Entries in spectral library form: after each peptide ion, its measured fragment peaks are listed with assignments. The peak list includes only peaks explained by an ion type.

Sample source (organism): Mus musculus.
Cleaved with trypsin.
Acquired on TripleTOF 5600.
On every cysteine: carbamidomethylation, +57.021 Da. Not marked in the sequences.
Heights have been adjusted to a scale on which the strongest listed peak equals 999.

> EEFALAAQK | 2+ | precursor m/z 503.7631
(102.0541,134) "a(1)"
(120.0812,738) "imm F"
(129.1033,231) "y(1)-H2O"
(219.1145,429) "internal FA"
(231.1006,583) "a(2)"
(241.0792,175) "b(2)-H2O"
(256.1649,209) "internal ALA"
(258.1434,459) "y(2)-NH3"
(259.0902,379) "b(2)"
(275.1701,306) "y(2)"
(329.1815,131) "y(3)-NH3"
(332.1959,125) "internal FAL"
(346.2107,458) "y(3)"
(388.1556,554) "b(3)-H2O"
(406.1679,132) "b(3)"
(417.2466,999) "y(4)"
(459.1931,451) "b(4)-H2O"
(530.3229,504) "y(5)"
(572.2725,125) "b(5)-H2O"
(601.3632,375) "y(6)"
(748.4482,365) "y(7)"
Reliability: 0.99

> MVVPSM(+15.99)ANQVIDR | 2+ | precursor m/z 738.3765
(175.1206,107) "y(1)"
(203.1220,227) "a(2)"
(231.1178,803) "b(2)"
(290.1504,170) "y(2)"
(330.1902,341) "b(3)"
(332.1342,128) "internal PSM(+15.99)"
(403.2363,246) "y(3)"
(502.2943,107) "y(4)"
(573.7905,170) "y(10) 2+"
(744.4042,149) "y(6)"
(815.4514,252) "y(7)"
(898.4889,107) "y(8)-CH4SO"
(962.4669,107) "y(8)"
(1049.5206,173) "y(9)"
(1146.5591,999) "y(10)"
Reliability: 0.90